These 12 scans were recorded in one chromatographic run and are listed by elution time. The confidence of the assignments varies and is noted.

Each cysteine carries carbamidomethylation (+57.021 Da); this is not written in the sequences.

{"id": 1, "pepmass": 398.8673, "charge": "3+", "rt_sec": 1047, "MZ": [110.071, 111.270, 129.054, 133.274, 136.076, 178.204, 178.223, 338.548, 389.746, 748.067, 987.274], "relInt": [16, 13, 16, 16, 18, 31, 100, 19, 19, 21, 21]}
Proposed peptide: AQANEQRYSK, probability 0.35 / something unlisted, probability 0.65
Interpreted peaks:
136.076 → imm(Y)

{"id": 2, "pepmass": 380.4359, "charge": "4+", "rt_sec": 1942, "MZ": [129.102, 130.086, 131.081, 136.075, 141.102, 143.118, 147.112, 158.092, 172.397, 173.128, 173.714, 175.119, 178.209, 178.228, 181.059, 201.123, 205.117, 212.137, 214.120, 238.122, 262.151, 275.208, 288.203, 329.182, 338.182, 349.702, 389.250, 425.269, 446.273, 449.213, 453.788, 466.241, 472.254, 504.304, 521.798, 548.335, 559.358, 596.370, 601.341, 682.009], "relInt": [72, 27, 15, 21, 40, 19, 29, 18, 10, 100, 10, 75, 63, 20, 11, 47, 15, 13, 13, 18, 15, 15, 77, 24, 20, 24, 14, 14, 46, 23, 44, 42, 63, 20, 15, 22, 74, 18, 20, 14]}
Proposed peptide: no confident match

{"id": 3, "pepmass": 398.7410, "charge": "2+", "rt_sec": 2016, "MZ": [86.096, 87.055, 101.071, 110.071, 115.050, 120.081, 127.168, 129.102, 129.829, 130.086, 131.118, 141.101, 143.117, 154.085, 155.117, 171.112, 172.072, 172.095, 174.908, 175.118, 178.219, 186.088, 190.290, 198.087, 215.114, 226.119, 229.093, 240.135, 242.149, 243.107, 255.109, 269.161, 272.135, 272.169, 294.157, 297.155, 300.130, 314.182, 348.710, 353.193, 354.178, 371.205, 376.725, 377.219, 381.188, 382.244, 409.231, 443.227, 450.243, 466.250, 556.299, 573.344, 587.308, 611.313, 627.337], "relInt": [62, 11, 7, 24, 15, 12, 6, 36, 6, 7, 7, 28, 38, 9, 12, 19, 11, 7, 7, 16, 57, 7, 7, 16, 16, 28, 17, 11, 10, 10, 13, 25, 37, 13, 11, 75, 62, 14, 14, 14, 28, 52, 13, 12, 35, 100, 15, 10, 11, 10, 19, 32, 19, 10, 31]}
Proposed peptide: unknown

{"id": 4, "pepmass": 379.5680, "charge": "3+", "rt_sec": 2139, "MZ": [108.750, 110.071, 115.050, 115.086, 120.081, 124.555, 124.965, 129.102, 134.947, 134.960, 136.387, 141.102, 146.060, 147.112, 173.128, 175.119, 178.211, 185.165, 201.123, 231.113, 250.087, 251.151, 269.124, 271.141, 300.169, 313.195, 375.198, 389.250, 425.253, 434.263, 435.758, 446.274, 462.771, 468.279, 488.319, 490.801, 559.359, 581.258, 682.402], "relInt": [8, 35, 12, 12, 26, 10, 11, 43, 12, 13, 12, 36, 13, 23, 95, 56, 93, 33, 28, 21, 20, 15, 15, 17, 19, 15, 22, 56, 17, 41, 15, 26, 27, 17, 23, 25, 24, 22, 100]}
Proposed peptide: VLK(gg)GHVLTR, probability 0.95
PTMs: a diglycine remnant of ubiquitin on K3 | Mass error: -0.4 ppm | Share of listed intensity explained: 31% | Protein: Ribosome biogenesis protein BOP1 (BOP1, Q14137)
Interpreted peaks:
175.119 → y1
389.250 → y3
488.319 → y4
313.195 → y5++
682.402 → y6
462.771 → y7++
185.165 → a2
110.071 → imm(H)

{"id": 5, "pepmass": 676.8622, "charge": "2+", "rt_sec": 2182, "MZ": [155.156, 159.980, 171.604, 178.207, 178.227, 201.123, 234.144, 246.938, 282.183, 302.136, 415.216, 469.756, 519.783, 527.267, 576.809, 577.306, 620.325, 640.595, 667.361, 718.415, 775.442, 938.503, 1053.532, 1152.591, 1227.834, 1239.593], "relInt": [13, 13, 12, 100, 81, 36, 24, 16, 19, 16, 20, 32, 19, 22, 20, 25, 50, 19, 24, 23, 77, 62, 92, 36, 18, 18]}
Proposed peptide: no confident match

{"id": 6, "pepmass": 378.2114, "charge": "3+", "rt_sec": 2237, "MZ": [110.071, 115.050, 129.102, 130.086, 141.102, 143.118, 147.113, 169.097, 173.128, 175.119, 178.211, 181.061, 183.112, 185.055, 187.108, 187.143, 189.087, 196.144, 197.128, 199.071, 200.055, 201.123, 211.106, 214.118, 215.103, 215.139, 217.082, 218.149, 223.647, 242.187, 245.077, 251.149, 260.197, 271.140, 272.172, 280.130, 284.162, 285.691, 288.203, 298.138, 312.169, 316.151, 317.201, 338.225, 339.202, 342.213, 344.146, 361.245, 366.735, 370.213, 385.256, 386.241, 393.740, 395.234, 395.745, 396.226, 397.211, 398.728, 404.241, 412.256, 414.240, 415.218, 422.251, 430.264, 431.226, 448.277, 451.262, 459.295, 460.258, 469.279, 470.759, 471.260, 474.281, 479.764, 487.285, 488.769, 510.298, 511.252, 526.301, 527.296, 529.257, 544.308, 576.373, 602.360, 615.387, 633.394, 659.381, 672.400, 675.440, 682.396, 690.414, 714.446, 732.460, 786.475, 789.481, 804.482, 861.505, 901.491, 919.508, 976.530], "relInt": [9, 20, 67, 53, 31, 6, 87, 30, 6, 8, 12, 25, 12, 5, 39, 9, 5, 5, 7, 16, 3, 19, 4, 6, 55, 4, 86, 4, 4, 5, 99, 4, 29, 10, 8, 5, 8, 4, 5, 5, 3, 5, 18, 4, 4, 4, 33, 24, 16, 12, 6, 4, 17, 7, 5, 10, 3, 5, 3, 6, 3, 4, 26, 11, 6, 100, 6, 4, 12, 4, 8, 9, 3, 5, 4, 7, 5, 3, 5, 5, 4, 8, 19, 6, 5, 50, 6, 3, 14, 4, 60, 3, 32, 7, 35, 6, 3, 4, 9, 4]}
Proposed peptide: not identified

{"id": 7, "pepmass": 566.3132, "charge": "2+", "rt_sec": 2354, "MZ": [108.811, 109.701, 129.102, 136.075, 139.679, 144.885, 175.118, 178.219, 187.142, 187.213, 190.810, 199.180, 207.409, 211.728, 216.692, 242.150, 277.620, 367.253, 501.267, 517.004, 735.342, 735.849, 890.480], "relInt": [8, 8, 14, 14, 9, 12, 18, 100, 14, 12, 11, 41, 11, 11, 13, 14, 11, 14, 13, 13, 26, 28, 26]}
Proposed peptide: no peptide assigned

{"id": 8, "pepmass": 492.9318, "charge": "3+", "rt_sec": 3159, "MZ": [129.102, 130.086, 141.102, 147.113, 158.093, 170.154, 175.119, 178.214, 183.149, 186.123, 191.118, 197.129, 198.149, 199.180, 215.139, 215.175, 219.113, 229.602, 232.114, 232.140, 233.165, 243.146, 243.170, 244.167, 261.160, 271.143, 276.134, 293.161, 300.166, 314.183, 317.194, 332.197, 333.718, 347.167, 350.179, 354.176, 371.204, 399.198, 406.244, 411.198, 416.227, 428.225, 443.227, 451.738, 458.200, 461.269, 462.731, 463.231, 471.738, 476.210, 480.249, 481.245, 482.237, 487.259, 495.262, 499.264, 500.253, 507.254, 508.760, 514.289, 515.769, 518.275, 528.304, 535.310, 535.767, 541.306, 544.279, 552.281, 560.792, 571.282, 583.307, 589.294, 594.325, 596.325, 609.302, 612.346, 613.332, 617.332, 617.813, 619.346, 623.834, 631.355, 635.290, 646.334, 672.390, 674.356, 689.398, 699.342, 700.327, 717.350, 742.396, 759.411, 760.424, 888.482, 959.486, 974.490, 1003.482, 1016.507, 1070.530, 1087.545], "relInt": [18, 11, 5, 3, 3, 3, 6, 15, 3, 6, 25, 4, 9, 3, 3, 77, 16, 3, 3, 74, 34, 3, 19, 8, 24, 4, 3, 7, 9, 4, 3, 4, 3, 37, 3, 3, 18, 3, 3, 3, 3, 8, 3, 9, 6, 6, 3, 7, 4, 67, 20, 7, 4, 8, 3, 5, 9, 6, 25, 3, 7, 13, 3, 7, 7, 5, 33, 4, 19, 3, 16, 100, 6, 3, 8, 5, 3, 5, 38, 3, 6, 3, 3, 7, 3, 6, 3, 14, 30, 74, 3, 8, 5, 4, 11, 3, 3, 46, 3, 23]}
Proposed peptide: unknown

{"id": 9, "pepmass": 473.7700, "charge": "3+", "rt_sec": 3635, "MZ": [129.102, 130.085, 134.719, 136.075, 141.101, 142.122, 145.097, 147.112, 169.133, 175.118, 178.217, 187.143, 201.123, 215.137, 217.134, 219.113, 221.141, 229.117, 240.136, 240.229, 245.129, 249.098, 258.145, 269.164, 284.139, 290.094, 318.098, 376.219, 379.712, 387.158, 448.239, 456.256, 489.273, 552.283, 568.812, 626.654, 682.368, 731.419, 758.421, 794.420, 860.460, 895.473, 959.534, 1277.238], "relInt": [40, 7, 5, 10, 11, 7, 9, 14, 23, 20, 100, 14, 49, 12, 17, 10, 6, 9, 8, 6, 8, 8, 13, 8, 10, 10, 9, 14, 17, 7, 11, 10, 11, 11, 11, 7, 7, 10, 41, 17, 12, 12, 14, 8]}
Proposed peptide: unknown

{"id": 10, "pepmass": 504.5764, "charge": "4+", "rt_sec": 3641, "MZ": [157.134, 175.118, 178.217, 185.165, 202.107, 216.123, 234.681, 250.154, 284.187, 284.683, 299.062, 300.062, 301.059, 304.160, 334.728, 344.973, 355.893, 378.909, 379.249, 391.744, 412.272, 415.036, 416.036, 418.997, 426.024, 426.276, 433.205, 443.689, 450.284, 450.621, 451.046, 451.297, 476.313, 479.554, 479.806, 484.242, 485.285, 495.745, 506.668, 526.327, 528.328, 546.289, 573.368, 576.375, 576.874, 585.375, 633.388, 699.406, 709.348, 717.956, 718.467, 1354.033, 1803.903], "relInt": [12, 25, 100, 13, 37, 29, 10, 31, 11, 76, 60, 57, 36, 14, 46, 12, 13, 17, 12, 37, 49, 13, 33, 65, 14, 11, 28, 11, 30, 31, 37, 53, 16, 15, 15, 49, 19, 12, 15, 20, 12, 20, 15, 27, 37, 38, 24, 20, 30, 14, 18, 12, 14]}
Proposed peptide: no confident match

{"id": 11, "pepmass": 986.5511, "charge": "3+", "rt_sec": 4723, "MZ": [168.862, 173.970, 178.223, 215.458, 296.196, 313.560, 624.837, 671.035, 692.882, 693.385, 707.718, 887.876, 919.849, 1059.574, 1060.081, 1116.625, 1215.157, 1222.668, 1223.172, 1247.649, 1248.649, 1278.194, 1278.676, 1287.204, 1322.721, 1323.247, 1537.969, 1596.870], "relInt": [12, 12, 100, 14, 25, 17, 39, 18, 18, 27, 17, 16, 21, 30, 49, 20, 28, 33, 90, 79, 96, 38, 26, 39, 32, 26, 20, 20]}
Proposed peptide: unknown

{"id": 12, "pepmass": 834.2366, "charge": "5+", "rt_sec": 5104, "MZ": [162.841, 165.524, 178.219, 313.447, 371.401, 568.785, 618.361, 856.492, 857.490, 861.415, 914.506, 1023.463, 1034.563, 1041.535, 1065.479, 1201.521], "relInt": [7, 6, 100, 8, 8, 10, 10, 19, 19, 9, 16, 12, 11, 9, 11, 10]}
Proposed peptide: unknown

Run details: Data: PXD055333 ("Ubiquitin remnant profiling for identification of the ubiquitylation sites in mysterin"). Species of origin: Homo sapiens. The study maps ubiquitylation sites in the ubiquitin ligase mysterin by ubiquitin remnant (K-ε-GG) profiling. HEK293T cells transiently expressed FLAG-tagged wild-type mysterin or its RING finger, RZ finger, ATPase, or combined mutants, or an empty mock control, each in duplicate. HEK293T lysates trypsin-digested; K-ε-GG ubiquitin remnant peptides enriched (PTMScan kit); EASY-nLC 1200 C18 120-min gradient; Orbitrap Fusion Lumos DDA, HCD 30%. The sample: strain: HEK293T; material: cells; genotype: mysterin RING finger mutant (H4014N) overexpression; extract: K-ε-GG ubiquitin remnant peptide enrichment. Digest: trypsin. The fragmentation method was HCD, and the measurements were made on Orbitrap Fusion Lumos.